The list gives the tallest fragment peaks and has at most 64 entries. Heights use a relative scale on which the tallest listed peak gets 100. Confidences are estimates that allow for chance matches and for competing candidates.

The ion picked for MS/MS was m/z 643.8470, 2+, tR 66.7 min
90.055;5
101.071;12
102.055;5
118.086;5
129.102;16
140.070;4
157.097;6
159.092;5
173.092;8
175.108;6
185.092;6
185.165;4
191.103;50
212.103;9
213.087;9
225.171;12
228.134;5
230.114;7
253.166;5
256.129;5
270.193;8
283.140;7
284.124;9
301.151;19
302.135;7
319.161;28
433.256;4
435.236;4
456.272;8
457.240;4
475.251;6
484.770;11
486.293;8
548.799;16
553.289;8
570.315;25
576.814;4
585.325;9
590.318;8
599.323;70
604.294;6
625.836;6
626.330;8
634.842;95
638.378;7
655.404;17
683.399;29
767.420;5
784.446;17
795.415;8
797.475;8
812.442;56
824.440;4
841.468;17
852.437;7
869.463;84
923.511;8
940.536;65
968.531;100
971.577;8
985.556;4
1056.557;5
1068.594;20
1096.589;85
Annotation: 90.055 (y1+ +A), 191.103 (y2+ +T), 319.161 (y3+ +Q), 475.251 (y5+ +GV), 604.294 (y6+ +E), 270.193 (b2+ +RI), 456.272 (b3+ +W), 570.315 (b4+ +N), 683.399 (b5+ +L), 812.442 (b6+ +E), 869.463 (b7+ +G), 435.236 (b7++), 968.531 (b8+ +V), 484.770 (b8++), 1096.589 (b9+ +Q), 548.799 (b9++), 599.323 (b10++ +T), 173.092 (y2-H2O+), 301.151 (y3-H2O+), 302.135 (y3-NH3+), 457.240 (y5-H2O+), 253.166 (b2-NH3+), 553.289 (b4-NH3+), 795.415 (b6-NH3+), 852.437 (b7-NH3+), 590.318 (b10-H2O++), 655.404 (a5+), 784.446 (a6+), 841.468 (a7+), 940.536 (a8+), 1068.594 (a9+), 634.842 (precursor-H2O++), 129.102 (int(GV-CO)), 157.097 (int(GV)), 212.103 (int(QT-H2O)), 228.134 (int(NL)), 230.114 (int(QT)), 101.071 (immonium Q), 102.055 (immonium E), 159.092 (immonium W)
Peptide call: RIWNLEGVQTA
ID confidence: 99%
Calculated monoisotopic mass: 1285.6779 Da | Matched intensity: 86% | Backbone bonds with an ion: 9 of 10 | Organism: Homo sapiens | Precursor neutral mass: 1285.679 Da

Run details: The sample is from Homo sapiens. The sample: run type: fraction series; strain: SK-N-MC expressing HLA-A*02:01; material: cells; health: Ewing sarcoma; treatment: interferon gamma; dose: 100 IU/mL; time: 24 h; extract: HLA class I peptides (bb7.2 immunoprecipitation); fraction: 1. Take into account that no protease digestion was applied to these peptides. Spectra were acquired by HCD fragmentation; the instrument was Orbitrap Fusion.